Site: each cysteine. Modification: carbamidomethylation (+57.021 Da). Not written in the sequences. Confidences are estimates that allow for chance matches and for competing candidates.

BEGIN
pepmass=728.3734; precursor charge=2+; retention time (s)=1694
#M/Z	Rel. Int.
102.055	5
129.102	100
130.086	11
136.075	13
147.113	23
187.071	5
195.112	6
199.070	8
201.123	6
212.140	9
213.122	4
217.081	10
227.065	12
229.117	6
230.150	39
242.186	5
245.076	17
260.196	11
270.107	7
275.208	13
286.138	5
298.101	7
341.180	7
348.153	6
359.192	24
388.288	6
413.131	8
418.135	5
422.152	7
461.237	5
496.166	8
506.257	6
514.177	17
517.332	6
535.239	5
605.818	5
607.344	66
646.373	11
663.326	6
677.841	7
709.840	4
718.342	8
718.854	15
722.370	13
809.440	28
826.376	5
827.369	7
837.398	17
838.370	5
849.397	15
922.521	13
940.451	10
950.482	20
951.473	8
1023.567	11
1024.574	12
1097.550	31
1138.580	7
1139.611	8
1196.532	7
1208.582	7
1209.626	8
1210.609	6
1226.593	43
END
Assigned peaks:
m/z 147.113: y1
m/z 260.196: y2
m/z 607.344: y5
m/z 722.370: y6
m/z 837.398: y7
m/z 950.482: y8
m/z 1097.550: y9
m/z 1226.593: y10
m/z 677.841: y11^2
m/z 230.150: b2
m/z 359.192: b3
m/z 506.257: b4
m/z 849.397: b7
m/z 129.102: y1-H2O
m/z 130.086: y1-NH3
m/z 242.186: y2-H2O
m/z 1208.582: y10-H2O
m/z 212.140: b2-H2O
m/z 213.122: b2-NH3
m/z 341.180: b3-H2O
m/z 201.123: int. LD-CO
m/z 229.117: int. LD
m/z 348.153: int. PSY
m/z 461.237: int. PSYI
m/z 102.055: imm. E
m/z 136.075: imm. Y
Sequence: TKEFLDDPSYIK (99%)
Chemical formula: C67H102N14O22
Theoretical neutral mass: 1454.7293 Da
Intensity explained: 60%
Cleavages seen: 9 of 11
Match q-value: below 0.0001
From protein: Stress-induced-phosphoprotein 1 (NEZAVI_LOCUS11885, A0A9P0HJV6)
Residues: 131-142
Neutral mass: 1454.732 Da
Probably co-isolated: EDADTLYEEIKK (2+, m/z 727.36): b2 245.076, y2 275.208, y3 388.288, y4 517.332, y5 646.373, y6 809.440, y7 922.521, y8 1023.567, y10 1209.626

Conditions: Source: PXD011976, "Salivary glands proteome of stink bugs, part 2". Organism of origin: Nezara viridula. Experimental condition: material: salivary glands; sex and stage: mature female; extract: soluble protein extract, trypsin digest. Proteins were proteolysed with trypsin. Data acquired on Q Exactive Plus.